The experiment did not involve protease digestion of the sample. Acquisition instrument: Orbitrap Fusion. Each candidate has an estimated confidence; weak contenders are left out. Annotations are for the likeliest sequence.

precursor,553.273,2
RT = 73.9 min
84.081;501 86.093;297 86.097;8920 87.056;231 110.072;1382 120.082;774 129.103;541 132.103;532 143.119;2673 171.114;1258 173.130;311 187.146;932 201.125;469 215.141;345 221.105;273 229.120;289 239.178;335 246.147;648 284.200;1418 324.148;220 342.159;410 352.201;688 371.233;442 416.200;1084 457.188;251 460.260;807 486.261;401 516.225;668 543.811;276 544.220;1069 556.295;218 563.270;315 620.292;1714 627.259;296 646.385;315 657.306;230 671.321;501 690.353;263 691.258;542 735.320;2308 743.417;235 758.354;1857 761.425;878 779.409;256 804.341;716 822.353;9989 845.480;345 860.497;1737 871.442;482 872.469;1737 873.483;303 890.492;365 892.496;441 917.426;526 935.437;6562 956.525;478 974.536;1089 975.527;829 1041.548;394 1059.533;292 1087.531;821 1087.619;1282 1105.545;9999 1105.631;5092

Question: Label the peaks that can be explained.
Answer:
p: 1105.545
y7: 822.353
imm L/I: 86.097
y8: 935.437
a2: 143.119
y6: 735.320
y7-CH4SO: 758.354
y5: 620.292
b3: 284.200
imm H: 110.072
b2: 171.114
y3: 416.200
imm F: 120.082
y7-H2O: 804.341
y3-CH4SO: 352.201
y1: 132.103
y8-H2O: 917.426
y6-CH4SO: 671.321
y8-CH4SO: 871.442
internal IS: 201.125
b4: 371.233
internal GFH: 342.159
b5: 486.261
y2-CH4SO: 215.141
y4: 563.270
internal IS-CO: 173.130
b7: 690.353
internal DGFH: 457.188
y5-CH4SO: 556.295

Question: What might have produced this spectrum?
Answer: GLISDGFHM(+15.99)L - 0.99